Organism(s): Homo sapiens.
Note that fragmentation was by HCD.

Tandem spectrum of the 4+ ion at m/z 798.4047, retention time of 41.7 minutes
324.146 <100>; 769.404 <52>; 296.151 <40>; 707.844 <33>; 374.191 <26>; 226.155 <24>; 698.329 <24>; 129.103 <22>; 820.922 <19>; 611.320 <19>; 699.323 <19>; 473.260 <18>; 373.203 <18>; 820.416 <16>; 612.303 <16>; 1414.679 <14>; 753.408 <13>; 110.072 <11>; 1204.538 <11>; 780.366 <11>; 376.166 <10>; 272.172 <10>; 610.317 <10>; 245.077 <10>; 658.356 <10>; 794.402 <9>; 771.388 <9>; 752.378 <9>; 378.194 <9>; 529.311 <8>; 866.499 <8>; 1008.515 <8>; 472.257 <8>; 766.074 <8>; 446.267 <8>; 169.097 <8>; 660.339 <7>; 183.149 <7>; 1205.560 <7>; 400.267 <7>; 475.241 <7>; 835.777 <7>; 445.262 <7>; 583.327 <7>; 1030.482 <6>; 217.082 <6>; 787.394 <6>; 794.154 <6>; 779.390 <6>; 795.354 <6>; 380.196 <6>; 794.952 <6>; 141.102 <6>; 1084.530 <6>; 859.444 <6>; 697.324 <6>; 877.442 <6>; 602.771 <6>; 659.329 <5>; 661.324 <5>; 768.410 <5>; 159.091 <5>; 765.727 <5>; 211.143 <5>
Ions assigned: y2 at 272.172; y3 at 400.267; y4 at 529.311; y5 at 658.356; y6 at 787.394; y9 at 1030.482; y11 at 1204.538; y11++ at 602.771; y12++ at 659.329; y13 at 1414.679; y13++ at 707.844; y15++ at 820.416; y21+++ at 765.727; y23+++ at 835.777; y24+++ at 859.444; b2 at 169.097; y13-NH3++ at 699.323; a2 at 141.102; prec-NH3++++ at 794.154; prec-NH3++++ iso1 at 794.402; y15++ iso1 at 820.922
Proposed peptides: {"PATESEAPLKEDGLLPKPLSSGGEEEEKPR": "very likely"}
Elemental formula: C137H224N36O51; Calculated mass: 3189.6041 Da; Precursor mass error: -4.5 ppm; Intensity explained: 27%; Precursor neutral mass: 3189.590 Da; Order not fixed by the main ion series: P1-A2, T3-E6, P8-L9, K10-L15, P16-K17, G22-E24, P29-R30